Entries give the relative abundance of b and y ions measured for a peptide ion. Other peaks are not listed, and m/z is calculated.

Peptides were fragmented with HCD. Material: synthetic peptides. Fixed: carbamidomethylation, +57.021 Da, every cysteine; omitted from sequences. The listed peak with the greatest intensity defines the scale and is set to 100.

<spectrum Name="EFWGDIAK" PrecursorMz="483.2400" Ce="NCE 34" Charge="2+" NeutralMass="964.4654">
<mz>147.113 218.150 277.118 331.234 345.184 418.719 446.261 503.282 689.362 836.430</mz>
<intensity>21 37 4 23 3 1 11 100 64 3</intensity>
<assignment>"y1" "y2" "b2" "y3" "y6^2+" "y7^2+" "y4" "y5" "y6" "y7"</assignment>
</spectrum>

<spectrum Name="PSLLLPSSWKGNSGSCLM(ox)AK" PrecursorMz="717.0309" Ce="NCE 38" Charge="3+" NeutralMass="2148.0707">
<mz>147.113 185.092 218.150 298.176 365.185 411.260 478.269 524.344 584.776 638.300 721.332 782.354 813.374 869.386 869.916 983.428 1040.450 1168.545</mz>
<intensity>26 71 17 100 14 41 7 8 10 5 4 11 18 6 5 4 25 10</intensity>
<assignment>"y1" "b2" "y2" "b3" "y3" "b4" "y4" "b5" "y11^2+" "y5" "y13^2+" "y7" "y15^2+" "y8" "y16^2+" "y9" "y10" "y11"</assignment>
</spectrum>

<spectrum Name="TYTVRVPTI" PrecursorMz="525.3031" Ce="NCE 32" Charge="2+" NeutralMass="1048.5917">
<mz>132.102 233.150 265.118 311.171 330.202 360.706 366.166 409.232 429.271 459.756 585.372 621.336 684.440 720.404 785.488 817.457 918.504 948.551</mz>
<intensity>6 2 13 1 10 1 2 1 1 1 8 8 16 7 100 1 5 5</intensity>
<assignment>"y1" "y2" "b2" "b5^2+" "y3" "b6^2+" "b3" "b7^2+" "y4" "b8^2+" "y5" "b5" "y6" "b6" "y7" "b7" "b8" "y8"</assignment>
</spectrum>

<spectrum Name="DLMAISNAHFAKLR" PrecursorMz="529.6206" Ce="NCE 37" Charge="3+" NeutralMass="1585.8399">
<mz>175.119 229.118 288.203 317.705 360.159 386.235 416.298 421.753 431.196 478.775 487.335 522.291 578.833 614.352 634.404 679.872 771.462 842.500 956.542 1043.574 1156.659</mz>
<intensity>57 95 16 2 20 32 12 14 7 18 36 100 51 61 61 34 52 24 21 45 5</intensity>
<assignment>"y1" "b2" "y2" "y5^2+" "b3" "y6^2+" "y3" "y7^2+" "b4" "y8^2+" "y4" "y9^2+" "y10^2+" "y11^2+" "y5" "y12^2+" "y6" "y7" "y8" "y9" "y10"</assignment>
</spectrum>

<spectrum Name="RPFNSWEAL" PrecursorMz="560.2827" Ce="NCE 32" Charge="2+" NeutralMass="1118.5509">
<mz>132.102 203.139 254.161 301.656 394.696 401.230 459.217 494.735 515.273 602.305 788.384 917.426 988.464</mz>
<intensity>42 37 4 1 7 4 8 5 10 38 58 100 31</intensity>
<assignment>"y1" "y2" "b2" "b5^2+" "b6^2+" "b3" "b7^2+" "b8^2+" "b4" "b5" "b6" "b7" "b8"</assignment>
</spectrum>

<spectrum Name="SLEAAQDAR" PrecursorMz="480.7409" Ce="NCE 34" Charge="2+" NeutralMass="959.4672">
<mz>175.119 201.123 245.124 246.156 280.643 330.166 361.183 401.203 489.242 560.279 631.316 760.358 873.442</mz>
<intensity>10 49 2 59 3 11 14 2 18 38 69 100 1</intensity>
<assignment>"y1" "b2" "y4^2+" "y2" "y5^2+" "b3" "y3" "b4" "y4" "y5" "y6" "y7" "y8"</assignment>
</spectrum>

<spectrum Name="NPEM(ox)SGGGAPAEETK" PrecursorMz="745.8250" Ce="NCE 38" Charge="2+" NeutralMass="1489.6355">
<mz>147.113 212.103 248.160 341.146 506.246 674.336 745.373 802.394 916.437 1003.469</mz>
<intensity>32 40 40 19 19 100 50 19 37 34</intensity>
<assignment>"y1" "b2" "y2" "b3" "y4" "y6" "y7" "y8" "y10" "y11"</assignment>
</spectrum>

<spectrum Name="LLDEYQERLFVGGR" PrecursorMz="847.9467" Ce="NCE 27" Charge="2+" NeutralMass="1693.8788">
<mz>175.119 227.175 289.162 342.202 388.230 402.746 471.245 531.296 535.299 612.828 648.383 677.349 734.863 762.367 791.405 804.484 891.409 1047.510 1061.585 1160.595 1307.663 1406.731 1463.753 1520.774</mz>
<intensity>6 3 8 4 5 5 3 1 6 23 5 100 8 1 2 7 3 3 1 2 3 4 1 3</intensity>
<assignment>"y1" "b2" "y3" "b3" "y4" "y7^2+" "b4" "y9^2+" "y5" "y10^2+" "y6" "y11^2+" "y12^2+" "b6" "y13^2+" "y7" "b7" "b8" "y9" "b9" "b10" "b11" "b12" "b13"</assignment>
</spectrum>

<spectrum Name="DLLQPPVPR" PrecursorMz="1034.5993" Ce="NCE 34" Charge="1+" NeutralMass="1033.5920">
<mz>175.119 229.118 272.172 342.202 371.240 468.293 470.261 565.346 567.314 664.366 693.404 763.435 806.488 919.572</mz>
<intensity>14 19 22 18 2 4 9 63 7 2 6 8 4 100</intensity>
<assignment>"y1" "b2" "y2" "b3" "y3" "y4" "b4" "y5" "b5" "b6" "y6" "b7" "y7" "y8"</assignment>
</spectrum>

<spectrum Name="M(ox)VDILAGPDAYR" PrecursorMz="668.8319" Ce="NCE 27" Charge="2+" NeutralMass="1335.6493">
<mz>175.119 247.111 338.182 362.138 409.219 431.725 475.222 524.246 588.306 621.299 659.343 678.321 716.365 749.358 862.442 975.526 999.482 1090.553 1162.545 1189.621</mz>
<intensity>3 35 4 63 10 1 43 1 16 19 12 86 2 100 76 20 1 46 1 3</intensity>
<assignment>"y1" "b2" "y2" "b3" "y3" "y8^2+" "b4" "y4" "b5" "y5" "b6" "y6" "b7" "y7" "y8" "y9" "b10" "y10" "b11" "y11"</assignment>
</spectrum>

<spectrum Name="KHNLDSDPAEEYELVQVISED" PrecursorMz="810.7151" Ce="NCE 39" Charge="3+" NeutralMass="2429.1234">
<mz>134.045 263.087 266.161 350.119 380.204 405.691 454.217 489.736 493.288 554.257 608.315 618.778 695.347 700.310 764.831 810.374 821.373 870.907 978.464 1107.506 1236.549</mz>
<intensity>48 11 22 25 13 13 17 23 10 45 15 100 9 37 75 92 25 11 21 25 30</intensity>
<assignment>"y1" "y2" "b2" "y3" "b3" "b7^2+" "b8^2+" "b9^2+" "b4" "b10^2+" "b5" "b11^2+" "b6" "b12^2+" "b13^2+" "b7" "b14^2+" "b15^2+" "b9" "b10" "b11"</assignment>
</spectrum>